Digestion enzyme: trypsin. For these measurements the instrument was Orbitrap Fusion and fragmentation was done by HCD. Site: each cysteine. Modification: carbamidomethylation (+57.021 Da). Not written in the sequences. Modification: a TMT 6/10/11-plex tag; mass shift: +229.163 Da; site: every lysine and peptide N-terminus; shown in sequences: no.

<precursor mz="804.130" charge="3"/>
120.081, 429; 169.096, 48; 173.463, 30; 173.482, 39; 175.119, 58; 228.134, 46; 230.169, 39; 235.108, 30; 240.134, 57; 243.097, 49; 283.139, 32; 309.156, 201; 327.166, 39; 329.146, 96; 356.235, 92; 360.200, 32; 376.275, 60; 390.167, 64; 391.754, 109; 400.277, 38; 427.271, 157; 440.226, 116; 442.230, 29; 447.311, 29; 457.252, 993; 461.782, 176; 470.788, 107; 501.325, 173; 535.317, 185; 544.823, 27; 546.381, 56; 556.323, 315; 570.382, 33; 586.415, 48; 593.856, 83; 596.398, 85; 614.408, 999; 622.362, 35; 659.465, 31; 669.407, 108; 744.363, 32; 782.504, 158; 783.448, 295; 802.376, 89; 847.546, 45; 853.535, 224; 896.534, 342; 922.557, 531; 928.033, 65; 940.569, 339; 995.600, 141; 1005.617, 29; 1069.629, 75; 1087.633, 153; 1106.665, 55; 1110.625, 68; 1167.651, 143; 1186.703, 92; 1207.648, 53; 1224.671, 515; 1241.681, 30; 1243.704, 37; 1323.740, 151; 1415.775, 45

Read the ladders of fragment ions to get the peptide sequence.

The 3+ precursor at m/z 804.130 corresponds to a neutral mass of 2409.368 Da.

y series, read from the C-terminus, beginning at water plus a proton (19.018):
y1 175.119: +156.101 = R
y3 360.200: +185.081 = a gap (could be A + N, or G + Q, in either order)
y4 457.252: +97.052 = P
y5 556.323: +99.071 = V
y6 669.407: +113.084 = L/I
y7 783.448: +114.041 = N
y8 896.534: +113.086 = L/I
y9 995.600: +99.066 = V
y10 1110.625: +115.025 = D
y11 1167.651: +57.026 = G
y12 1224.671: +57.020 = G
y13 1323.740: +99.069 = V
Gap from the last y ion to MH+: 1086.64 = a gap (residues unknown)

b series read N-terminus first; origin at a proton (1.007):
b2 400.277: +399.270 = a gap (could be A + V, or G + L/I, after taking off the terminal +229.16, in either order)
b3 501.325: +101.048 = T
b4 614.408: +113.083 = L/I
b6 782.504: +168.096 = a gap (could be A + P, in either order)
b7 853.535: +71.031 = A
b8 940.569: +87.034 = S
b9 1087.633: +147.064 = F
b10 1186.703: +99.070 = V
b? 1415.775: +229.072 = a gap (could be D + N, in either order)

So far the sequence reads (399.270 Da)TL(168.096 Da)ASFVGGDVLNLVP(185.081 Da)R, with masses in place of the unread parts. L is written for L/I.

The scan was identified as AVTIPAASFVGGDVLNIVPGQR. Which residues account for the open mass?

399.270 Da is [+229.1629]-AV, whose residues add up to 399.268.
168.096 Da is PA, whose residues add up to 168.090.
185.081 Da is GQ, whose residues add up to 185.080.
Peptide mass: 2409.358 Da (calculated).

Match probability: 99%
Fragment annotation: immonium F at 120.081; int. PA at 169.096; y1 at 175.119; int. LN at 228.134; whole tag at 230.169; int. SF at 235.108; int. PAA at 240.134; int. PGQ at 283.139; int. PAAS at 327.166; int. VGGD at 329.146; y3 at 360.200; b2 at 400.277; y4-NH3 at 440.226; int. DVLN at 442.230; y4 at 457.252; b3 at 501.325; y5 at 556.323; a4 at 586.415; b4-H2O at 596.398; b4 at 614.408; y6 at 669.407; b6 at 782.504; y7 at 783.448; b7 at 853.535; y8 at 896.534; b8-H2O at 922.557; b8 at 940.569; y9 at 995.600; b9-H2O at 1069.629; b9 at 1087.633; y10 at 1110.625; y11 at 1167.651; b10 at 1186.703; y12-NH3 at 1207.648; y12 at 1224.671; y13 at 1323.740; b13 at 1415.775